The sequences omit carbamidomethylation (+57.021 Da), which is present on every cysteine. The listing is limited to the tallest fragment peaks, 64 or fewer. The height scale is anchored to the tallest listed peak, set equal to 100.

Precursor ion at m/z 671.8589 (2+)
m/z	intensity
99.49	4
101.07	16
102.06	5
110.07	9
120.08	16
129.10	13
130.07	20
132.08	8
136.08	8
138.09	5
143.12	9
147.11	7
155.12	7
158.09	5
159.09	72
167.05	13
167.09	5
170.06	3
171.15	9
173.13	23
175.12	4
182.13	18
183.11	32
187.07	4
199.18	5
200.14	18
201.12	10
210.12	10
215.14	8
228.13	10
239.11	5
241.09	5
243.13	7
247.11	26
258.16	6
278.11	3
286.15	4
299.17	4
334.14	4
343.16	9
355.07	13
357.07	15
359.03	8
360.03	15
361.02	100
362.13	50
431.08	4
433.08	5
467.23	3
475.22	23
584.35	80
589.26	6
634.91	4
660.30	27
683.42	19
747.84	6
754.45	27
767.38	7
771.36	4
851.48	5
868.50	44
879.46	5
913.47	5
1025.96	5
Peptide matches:
1) (+27.99)-FADLNAVPRPSK (90%)
Calculated monoisotopic mass: 1341.7041 Da; Mass error: -0.6 ppm; Bond coverage: 7 of 11; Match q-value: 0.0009
Identified fragments: imm(F) (120.08) | y(1)-H2O (129.10) | y(1) (147.11) | b(2) (247.11) | internal LNA (299.17) | a(3) (334.14) | internal DLN (343.16) | b(3) (362.13) | b(4) (475.22) | y(5) (584.35) | b(5) (589.26) | b(6) (660.30) | y(6) (683.42) | y(7) (754.45) | y(8)-NH3 (851.48) | y(8) (868.50)

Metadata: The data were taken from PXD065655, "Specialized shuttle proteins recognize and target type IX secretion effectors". The origin of the sample is Flavobacterium johnsoniae. Conditions of this sample: strain: CJ1827 (streptomycin-resistant derivative of ATCC 17061); material: cell lysate; medium: Casitone Yeast Extract (CYE); extract: anti-GFP co-immunoprecipitation after DSSO cross-linking. Enzyme used for proteolysis: trypsin. Acquired on Q Exactive Plus. The peak lists were processed by MaxQuant, which moves fragments of known charge to their 1+ m/z.